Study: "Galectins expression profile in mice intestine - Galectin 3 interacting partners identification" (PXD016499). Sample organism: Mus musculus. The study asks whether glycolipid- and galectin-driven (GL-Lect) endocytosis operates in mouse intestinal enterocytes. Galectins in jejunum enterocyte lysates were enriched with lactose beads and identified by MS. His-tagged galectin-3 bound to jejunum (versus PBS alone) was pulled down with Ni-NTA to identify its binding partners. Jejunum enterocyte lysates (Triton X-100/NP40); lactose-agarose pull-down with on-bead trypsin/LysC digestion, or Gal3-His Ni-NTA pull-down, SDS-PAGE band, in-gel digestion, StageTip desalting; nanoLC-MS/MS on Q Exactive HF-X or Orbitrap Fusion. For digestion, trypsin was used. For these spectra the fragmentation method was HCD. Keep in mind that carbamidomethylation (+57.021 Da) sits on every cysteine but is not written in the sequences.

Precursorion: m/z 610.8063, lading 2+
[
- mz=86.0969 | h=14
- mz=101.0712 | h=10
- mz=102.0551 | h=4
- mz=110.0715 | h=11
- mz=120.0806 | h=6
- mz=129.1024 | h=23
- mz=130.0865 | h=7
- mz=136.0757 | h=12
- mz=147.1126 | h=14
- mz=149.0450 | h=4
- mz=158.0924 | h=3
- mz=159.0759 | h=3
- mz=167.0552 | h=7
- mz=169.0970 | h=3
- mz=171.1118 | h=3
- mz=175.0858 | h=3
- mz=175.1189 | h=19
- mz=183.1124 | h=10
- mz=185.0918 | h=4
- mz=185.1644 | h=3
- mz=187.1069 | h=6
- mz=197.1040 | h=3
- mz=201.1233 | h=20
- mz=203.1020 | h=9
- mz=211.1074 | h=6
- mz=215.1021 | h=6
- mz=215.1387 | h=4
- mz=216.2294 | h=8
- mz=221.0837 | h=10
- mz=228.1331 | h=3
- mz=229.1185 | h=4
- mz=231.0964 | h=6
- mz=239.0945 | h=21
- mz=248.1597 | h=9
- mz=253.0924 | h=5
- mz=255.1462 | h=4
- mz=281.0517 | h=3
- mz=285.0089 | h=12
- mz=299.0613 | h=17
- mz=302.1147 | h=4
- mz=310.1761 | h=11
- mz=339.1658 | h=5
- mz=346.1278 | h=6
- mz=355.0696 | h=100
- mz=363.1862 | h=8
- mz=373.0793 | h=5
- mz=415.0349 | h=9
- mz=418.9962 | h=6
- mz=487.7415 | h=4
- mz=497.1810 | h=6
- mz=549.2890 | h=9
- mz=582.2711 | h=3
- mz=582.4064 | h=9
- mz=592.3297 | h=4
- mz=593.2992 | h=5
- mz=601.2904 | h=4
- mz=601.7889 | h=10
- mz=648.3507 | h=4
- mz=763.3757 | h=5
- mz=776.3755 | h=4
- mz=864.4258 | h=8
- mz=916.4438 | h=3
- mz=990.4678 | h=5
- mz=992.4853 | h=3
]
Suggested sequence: EVQTDVSVDTK
How sure: 0.99
PTMs: none
Chemical formula: C50H85N13O22
Mass error: +4.0 ppm
Bonds covered: 8 of 10
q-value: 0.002
Protein match: Twinfilin-1 (Twf1, Q91YR1)
Position in protein: 161-171
Stretches of unproven order: E1-V2, S7-V8
Labelled peaks: y1 (147.1126) | y2 (248.1597) | y3 (363.1862) | y5 (549.2890) | y6 (648.3507) | y7 (763.3757) | y8 (864.4258) | y9 (992.4853) | b2 (229.1185) | y1-H2O (129.1024) | y1-NH3 (130.0865) | y9-H2O++ (487.7415) | b2-H2O (211.1074) | b3-H2O (339.1658) | a1 (102.0551) | a2 (201.1233) | precursor-H2O++ (601.7889) | imm. Q (101.0712)